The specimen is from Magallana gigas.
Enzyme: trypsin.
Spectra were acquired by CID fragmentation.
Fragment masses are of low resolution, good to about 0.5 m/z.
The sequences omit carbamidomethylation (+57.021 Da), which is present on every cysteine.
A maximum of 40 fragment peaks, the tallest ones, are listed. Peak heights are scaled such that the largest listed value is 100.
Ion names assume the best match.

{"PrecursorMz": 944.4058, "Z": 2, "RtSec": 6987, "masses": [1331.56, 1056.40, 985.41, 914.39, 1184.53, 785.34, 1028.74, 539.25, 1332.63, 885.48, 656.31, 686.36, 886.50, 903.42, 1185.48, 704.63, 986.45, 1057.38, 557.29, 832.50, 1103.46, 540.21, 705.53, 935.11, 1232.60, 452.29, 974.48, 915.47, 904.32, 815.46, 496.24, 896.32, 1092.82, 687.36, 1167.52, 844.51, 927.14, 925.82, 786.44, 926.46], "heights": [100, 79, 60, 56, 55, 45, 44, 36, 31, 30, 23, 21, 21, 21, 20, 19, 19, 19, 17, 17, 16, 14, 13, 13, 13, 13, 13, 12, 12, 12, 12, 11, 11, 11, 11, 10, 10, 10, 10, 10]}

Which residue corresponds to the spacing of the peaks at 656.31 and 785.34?
Observed 129.03, residue mass 129.04, matched to glutamate (E).

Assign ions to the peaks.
{"1331.56": "y11", "1056.40": "y9", "985.41": "y8", "914.39": "y7", "1184.53": "y10", "785.34": "y6", "539.25": "b5-H2O", "1332.63": "y11 13C", "885.48": "b8-H2O", "656.31": "y5", "686.36": "b6-H2O", "886.50": "b8-H2O 13C", "903.42": "b8", "1185.48": "y10 13C", "986.45": "y8 13C", "1057.38": "y9 13C", "557.29": "b5", "832.50": "b7", "1103.46": "b10", "1232.60": "b11", "974.48": "b9", "915.47": "y7 13C", "904.32": "b8 13C", "815.46": "b7-NH3", "496.24": "y4", "896.32": "y7-H2O", "1167.52": "y10-NH3", "844.51": "y14 2+", "786.44": "y6 13C"}

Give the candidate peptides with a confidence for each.
EAENIFQAAEECYGEK (prob. 99%)

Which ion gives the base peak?
m/z 1331.56 is labelled y11, which refers to the last 11 residues (FQAAEECYGEK), charge 1+.